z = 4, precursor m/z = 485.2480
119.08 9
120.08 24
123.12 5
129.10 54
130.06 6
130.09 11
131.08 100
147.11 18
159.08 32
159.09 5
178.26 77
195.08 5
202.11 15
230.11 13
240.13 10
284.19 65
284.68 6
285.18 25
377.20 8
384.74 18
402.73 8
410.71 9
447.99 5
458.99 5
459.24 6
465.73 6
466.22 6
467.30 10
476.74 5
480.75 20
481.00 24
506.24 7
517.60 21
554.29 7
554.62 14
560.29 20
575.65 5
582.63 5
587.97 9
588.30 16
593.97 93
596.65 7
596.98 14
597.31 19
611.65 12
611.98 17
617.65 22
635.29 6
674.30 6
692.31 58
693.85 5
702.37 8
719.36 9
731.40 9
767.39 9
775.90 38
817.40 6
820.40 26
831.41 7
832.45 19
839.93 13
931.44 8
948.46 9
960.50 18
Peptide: SATQFRWIQKGEETEK
Estimated confidence: 0.99
Molecular formula: C85H132N24O28 | Protein: Reelin (RELN, P78509) | Location: 3202-3217 | Observed mass: 1936.963 Da | Residues the ladder does not order: R6-I8, T14-E15
Identified fragments: 147.11: y1 | 377.20: y3 | 506.24: y4 | 635.29: y5 | 692.31: y6 | 820.40: y7 | 410.71: y7++ | 948.46: y8 | 702.37: y11++ | 775.90: y12++ | 517.60: y12+++ | 839.93: y13++ | 560.29: y13+++ | 593.97: y14+++ | 617.65: y15+++ | 159.08: b2 | 129.10: y1-H2O | 130.09: y1-NH3 | 674.30: y6-H2O | 931.44: y8-NH3 | 465.73: y8-H2O++ | 466.22: y8-NH3++ | 693.85: y11-NH3++ | 767.39: y12-NH3++ | 831.41: y13-NH3++ | 131.08: a2 | 480.75: prec-H2O++++ | 481.00: prec-NH3++++ | 230.11: int. TQ | 120.08: immonium F | 159.09: immonium W

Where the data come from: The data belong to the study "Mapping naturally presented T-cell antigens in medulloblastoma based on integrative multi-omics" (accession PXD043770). Sample species: Homo sapiens. These peptides were analyzed without prior protease digestion. Data were collected with HCD fragmentation on Orbitrap Fusion Lumos.